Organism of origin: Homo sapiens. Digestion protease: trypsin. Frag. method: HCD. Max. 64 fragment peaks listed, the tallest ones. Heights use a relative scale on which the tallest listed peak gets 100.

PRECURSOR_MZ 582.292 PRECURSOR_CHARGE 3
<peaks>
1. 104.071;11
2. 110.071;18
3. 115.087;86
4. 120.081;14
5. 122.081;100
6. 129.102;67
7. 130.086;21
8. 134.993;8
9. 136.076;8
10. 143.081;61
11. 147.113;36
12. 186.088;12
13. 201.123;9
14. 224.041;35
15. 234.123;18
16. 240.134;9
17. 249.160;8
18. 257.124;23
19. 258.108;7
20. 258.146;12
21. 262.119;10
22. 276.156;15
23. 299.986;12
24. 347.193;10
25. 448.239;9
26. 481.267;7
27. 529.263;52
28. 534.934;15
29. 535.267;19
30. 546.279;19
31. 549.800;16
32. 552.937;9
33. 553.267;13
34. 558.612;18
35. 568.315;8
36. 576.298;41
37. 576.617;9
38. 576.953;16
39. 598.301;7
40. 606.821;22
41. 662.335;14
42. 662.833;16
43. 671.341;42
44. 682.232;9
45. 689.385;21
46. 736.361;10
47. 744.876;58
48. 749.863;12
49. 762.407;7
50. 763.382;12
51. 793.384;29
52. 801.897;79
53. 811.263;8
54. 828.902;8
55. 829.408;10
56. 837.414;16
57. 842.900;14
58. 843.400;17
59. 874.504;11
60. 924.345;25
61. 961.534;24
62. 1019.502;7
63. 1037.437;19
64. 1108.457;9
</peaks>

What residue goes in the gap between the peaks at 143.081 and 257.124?
The peaks are 114.043 apart, matching asparagine (N) with residue mass 114.043.

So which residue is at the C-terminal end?
Lysine, i.e. K.

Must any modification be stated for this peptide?
No modification to report.

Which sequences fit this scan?
* AANFENHSGKLGATAEK (very strong, 99%)

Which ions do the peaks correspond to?
147.11 -> y1+ | 276.16 -> y2+ | 347.19 -> y3+ | 448.24 -> y4+ | 576.30 -> y6+ | 689.39 -> y7+ | 874.50 -> y9+ | 961.53 -> y10+ | 481.27 -> y10++ | 549.80 -> y11++ | 606.82 -> y12++ | 671.34 -> y13++ | 744.88 -> y14++ | 801.90 -> y15++ | 534.93 -> y15+++ | 837.41 -> y16++ | 558.61 -> y16+++ | 143.08 -> b2+ | 257.12 -> b3+ | 129.10 -> y1-H2O+ | 130.09 -> y1-NH3+ | 258.15 -> y2-H2O+ | 598.30 -> y12-NH3++ | 662.34 -> y13-H2O++ | 662.83 -> y13-NH3++ | 736.36 -> y14-NH3++ | 793.38 -> y15-NH3++ | 828.90 -> y16-NH3++ | 115.09 -> a2+ | 576.62 -> precursor-NH3+++ | 186.09 -> internal-AN | 234.12 -> internal-NF-CO | 262.12 -> internal-NF | 110.07 -> imm H | 120.08 -> imm F | 535.27 -> y15+++ M+1 | 576.95 -> precursor-NH3+++ M+1 | 829.41 -> y16-NH3++ M+1